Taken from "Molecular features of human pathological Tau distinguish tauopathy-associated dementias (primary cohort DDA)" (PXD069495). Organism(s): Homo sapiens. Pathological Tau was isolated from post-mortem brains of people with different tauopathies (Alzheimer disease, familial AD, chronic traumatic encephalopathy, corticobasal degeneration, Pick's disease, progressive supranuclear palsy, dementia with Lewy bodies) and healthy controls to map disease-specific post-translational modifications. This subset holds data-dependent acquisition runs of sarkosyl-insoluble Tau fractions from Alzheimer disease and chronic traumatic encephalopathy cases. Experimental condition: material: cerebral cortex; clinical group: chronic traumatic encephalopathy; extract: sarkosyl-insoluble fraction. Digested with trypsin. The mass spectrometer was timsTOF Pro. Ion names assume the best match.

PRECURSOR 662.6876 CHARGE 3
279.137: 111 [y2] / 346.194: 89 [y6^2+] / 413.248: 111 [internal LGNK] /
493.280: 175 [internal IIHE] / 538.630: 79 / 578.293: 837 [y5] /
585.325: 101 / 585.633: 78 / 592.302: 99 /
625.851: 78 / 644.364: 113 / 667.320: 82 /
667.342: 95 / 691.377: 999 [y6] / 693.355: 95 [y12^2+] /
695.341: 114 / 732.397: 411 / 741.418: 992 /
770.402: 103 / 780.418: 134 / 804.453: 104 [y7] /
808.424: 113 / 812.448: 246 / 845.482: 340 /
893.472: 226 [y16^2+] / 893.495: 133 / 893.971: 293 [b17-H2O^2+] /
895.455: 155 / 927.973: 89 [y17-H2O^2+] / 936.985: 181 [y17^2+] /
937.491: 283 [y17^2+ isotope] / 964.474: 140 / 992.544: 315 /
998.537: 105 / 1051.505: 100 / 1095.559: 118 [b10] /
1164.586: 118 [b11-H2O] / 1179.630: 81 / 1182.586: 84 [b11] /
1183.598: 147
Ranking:
  LSSSIIHEIDSILGNKPY, probability 90%
PTMs: none | Calculated monoisotopic mass: 1985.0470 Da | Precursor error: -3.0 ppm | Share of listed intensity explained: 47% | Backbone bonds with an ion: 8 of 17 | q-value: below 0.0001 | Organism: Homo sapiens | Cleavage: one end was not made by the enzyme